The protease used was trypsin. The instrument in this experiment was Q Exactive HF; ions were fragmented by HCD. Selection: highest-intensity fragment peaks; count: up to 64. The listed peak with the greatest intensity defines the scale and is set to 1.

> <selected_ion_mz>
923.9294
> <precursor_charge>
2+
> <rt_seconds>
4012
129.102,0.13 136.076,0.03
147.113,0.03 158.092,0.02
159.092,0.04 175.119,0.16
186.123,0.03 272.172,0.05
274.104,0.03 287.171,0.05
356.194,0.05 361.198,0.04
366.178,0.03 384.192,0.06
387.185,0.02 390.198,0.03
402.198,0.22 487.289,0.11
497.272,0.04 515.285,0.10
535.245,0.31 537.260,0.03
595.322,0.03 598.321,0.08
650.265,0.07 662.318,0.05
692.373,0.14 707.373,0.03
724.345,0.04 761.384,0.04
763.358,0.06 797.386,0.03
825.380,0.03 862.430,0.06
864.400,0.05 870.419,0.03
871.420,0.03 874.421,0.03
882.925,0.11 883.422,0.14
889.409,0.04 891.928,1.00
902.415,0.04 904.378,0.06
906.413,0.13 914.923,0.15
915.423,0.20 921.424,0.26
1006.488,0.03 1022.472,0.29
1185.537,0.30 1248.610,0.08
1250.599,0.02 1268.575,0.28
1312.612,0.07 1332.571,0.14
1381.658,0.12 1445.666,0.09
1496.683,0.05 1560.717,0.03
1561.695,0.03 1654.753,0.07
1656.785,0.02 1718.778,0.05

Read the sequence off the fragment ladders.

The precursor ion (m/z 923.9294, charge 2+) has a neutral mass of 1845.844 Da.

y series, reading in from the C-terminus, initial value water plus a proton (19.018):
y1 175.119: +156.101 = R
y2 361.198: +186.079 = W
y ion 535.245: +174.047 = tentatively S + S
y ion 650.265: +115.020 = D
y ion 763.358: +113.093 = L/I
y ion 864.400: +101.042 = T
y ion 921.424: +57.024 = G
y ion 1022.472: +101.048 = T
y ion 1185.537: +163.065 = Y
y ion 1332.571: +147.034 = M(+15.99)
y ion 1445.666: +113.095 = L/I
From the last y ion to the intact peptide (MH+): 401.19 = a gap that this step does not resolve

From the N-terminus, the b series, with one proton (1.007) as its origin:
b2 186.123: +185.116 = a gap, perhaps G + K
b3 287.171: +101.048 = T
b4 402.198: +115.027 = D
b5 515.285: +113.087 = L/I
b6 662.318: +147.033 = M(+15.99)
b7 825.380: +163.062 = Y
b ion 1312.612: +487.232 = a gap that this step does not resolve
From the final b ion to the whole peptide (MH+ minus water): 516.23 = a gap that this step does not resolve

Result: <gap 185.116>TDLM[Oxidation]YTGTLD<gap 174.047>WR, incomplete where a mass is shown. L stands for leucine or isoleucine, which have the same mass.

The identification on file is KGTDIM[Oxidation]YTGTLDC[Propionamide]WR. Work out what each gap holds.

Gap 185.116 -> KG (185.116)
Gap 174.047 -> C[Propionamide] (174.046)
Total: 1845.839 Da calculated, 1845.844 Da from the precursor.

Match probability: 0.90
Peak annotations:
136.076 → Imm-Y
158.092 → y1-NH3
159.092 → Imm-W
175.119 → y1
186.123 → b2
274.104 → int(GTD)
287.171 → b3
361.198 → y2
384.192 → b4-H2O
387.185 → int(GTDI)
402.198 → b4
487.289 → a5
497.272 → b5-H2O
515.285 → b5
535.245 → y3
598.321 → b6-CH4SO
650.265 → y4
662.318 → b6
761.384 → b7-CH4SO
763.358 → y5
797.386 → a7
825.380 → b7
862.430 → b8-CH4SO
864.400 → y6
891.928 → precursor-CH4SO^2+
914.923 → precursor-H2O^2+
915.423 → precursor-NH3^2+
921.424 → y7
1022.472 → y8
1185.537 → y9
1248.610 → b12-CH4SO
1268.575 → y10-CH4SO
1312.612 → b12
1332.571 → y10
1381.658 → y11-CH4SO
1445.666 → y11
1496.683 → y12-CH4SO
1654.753 → y14-CH4SO